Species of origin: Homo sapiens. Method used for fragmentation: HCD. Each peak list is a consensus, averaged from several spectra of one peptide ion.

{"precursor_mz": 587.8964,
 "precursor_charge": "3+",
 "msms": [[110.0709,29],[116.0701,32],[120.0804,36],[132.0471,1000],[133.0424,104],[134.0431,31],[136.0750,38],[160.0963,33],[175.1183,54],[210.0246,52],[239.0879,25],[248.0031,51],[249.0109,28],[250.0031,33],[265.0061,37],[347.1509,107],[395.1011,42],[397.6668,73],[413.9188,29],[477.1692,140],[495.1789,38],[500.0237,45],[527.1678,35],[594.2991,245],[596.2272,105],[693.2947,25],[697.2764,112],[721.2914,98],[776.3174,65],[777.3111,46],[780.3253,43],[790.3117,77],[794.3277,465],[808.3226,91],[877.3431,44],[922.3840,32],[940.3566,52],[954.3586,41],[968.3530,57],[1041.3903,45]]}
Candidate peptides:
1. C(+57.02)RC(+57.02)PFSC(+57.02)PTTC(+57.02)C(+57.02)R (99%)
PTMs: carbamidomethylation on C1, carbamidomethylation on C3, carbamidomethylation on C7, carbamidomethylation on C11 and carbamidomethylation on C12 | Molecular formula: C67H108N24O22S5 | Theoretical neutral mass: 1760.6674 Da | Bonds covered: 8 of 12 | Protein match: Keratin-associated protein 4-3 (KRTAP4-3, Q9BYR4) | Organism: Homo sapiens | Order not fixed by the main ion series: C1-C3, P4-F5
Peak annotations:
175.1183 y_1 +R
495.1789 y_3 +C(+57.02)C(+57.02)
596.2272 y_4 +T
697.2764 y_5 +T
794.3277 y_6 +P
397.6668 y_6²⁺
954.3586 y_7 +C(+57.02)
1041.3903 y_8 +S
477.1692 b_3 +C(+57.02)RC(+57.02)
239.0879 b_3²⁺
721.2914 b_5 +PF
808.3226 b_6 +S
968.3530 b_7 +C(+57.02)
776.3174 y_6-H2O
790.3117 b_6-H2O
133.0424 a_1
693.2947 a_5
780.3253 a_6
940.3566 a_7
120.0804 immonium F
134.0431 a_1 iso1
777.3111 y_6-H2O iso1